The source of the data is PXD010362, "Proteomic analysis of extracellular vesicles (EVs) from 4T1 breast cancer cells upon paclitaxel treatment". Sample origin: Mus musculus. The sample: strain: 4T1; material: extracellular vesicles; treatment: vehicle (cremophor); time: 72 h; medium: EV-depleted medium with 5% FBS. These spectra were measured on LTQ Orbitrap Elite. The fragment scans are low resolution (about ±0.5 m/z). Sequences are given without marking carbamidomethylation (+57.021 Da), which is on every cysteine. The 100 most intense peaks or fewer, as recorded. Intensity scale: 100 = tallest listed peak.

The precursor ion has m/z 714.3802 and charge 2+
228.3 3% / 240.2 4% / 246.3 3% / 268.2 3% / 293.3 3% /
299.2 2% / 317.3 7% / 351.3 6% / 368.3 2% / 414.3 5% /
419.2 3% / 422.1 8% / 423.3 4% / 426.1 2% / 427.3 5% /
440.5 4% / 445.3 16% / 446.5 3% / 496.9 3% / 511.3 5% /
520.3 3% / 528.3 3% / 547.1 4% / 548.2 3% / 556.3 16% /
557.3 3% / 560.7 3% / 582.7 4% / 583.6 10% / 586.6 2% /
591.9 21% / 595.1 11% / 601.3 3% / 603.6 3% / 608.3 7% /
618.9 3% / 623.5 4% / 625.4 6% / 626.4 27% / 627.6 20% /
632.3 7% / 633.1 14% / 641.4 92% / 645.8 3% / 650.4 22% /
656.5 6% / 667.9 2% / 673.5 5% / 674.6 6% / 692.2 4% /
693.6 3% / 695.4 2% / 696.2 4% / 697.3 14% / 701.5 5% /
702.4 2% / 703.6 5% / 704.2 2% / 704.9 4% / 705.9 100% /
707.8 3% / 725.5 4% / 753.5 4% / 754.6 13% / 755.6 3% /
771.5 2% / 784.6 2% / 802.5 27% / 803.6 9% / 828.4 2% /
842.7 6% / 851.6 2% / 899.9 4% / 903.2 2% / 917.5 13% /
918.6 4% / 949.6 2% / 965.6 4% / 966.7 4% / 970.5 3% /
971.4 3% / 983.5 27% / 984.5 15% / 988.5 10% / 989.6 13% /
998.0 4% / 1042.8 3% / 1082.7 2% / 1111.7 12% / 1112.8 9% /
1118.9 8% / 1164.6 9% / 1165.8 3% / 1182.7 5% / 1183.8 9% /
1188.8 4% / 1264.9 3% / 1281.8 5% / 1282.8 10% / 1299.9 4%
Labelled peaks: 246.3 y2 | 317.3 y3 | 445.3 y4 | 674.6 y6 | 802.5 y7 | 917.5 y8 | 988.5 y9 | 1188.8 y11 | 595.1 y11++ | 240.2 b2 | 511.3 b5 | 626.4 b6 | 754.6 b7 | 983.5 b9 | 1111.7 b10 | 556.3 b10++ | 1182.7 b11 | 591.9 b11++ | 1281.8 b12 | 641.4 b12++ | 228.3 y2-H2O | 299.2 y3-H2O | 427.3 y4-H2O | 656.5 y6-H2O | 784.6 y7-H2O | 970.5 y9-H2O | 293.3 b3-H2O | 608.3 b6-H2O | 1164.6 b11-H2O | 755.6 b7 iso1 | 803.6 y7 iso1 | 918.6 y8 iso1 | 984.5 b9 iso1 | 1112.8 b10 iso1
Sequences that fit:
#1 (pyro)-QKAEADKNDKAVK - 99%
Precursor mass error: +3.0 ppm
Intensity explained: 49%
Bond coverage: 9 of 12
Source protein: Heat shock protein HSP 90-beta (Hsp90ab1, P11499)
Location: 640-652
Organism: Mus musculus
Observed mass: 1426.746 Da
Order taken from the database: Q1-K2, A3-E4, N8-D9